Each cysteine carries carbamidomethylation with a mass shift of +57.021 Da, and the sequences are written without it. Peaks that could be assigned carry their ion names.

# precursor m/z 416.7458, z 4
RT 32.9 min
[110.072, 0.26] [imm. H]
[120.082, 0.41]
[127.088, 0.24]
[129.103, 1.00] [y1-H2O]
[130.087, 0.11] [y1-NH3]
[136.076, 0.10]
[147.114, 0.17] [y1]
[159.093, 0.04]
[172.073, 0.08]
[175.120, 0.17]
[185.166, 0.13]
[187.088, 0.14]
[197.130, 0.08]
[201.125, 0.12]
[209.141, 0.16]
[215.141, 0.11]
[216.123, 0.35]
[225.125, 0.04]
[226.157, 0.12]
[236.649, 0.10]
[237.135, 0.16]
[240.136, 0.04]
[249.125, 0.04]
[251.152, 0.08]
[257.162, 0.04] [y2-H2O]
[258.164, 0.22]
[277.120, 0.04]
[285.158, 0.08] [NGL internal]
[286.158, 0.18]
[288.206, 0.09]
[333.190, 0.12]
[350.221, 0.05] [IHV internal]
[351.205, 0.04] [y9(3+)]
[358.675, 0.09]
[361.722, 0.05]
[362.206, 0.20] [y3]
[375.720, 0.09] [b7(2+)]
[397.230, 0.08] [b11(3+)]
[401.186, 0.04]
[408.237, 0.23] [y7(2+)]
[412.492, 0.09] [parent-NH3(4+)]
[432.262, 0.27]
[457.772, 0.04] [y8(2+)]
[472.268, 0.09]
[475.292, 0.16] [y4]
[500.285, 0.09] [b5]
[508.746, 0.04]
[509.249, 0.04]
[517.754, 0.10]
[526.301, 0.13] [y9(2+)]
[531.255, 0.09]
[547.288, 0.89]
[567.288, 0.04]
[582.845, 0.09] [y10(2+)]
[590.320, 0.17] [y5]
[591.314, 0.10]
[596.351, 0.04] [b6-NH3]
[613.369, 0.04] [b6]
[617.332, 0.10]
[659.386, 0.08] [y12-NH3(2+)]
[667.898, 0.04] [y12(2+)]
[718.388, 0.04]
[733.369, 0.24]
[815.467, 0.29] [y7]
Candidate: SKNGLIHVPKDLSQK (prob. 0.99)
Formula: C73H126N22O22; Bonds covered: 9 of 14; Protein: Toll-like receptor 1 (TLR1, Q15399); Protein positions: 32-46; Organism: Homo sapiens; Neutral mass: 1662.954 Da

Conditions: The sample was sourced from Homo sapiens. Digested with trypsin. Which fragmentation method? HCD.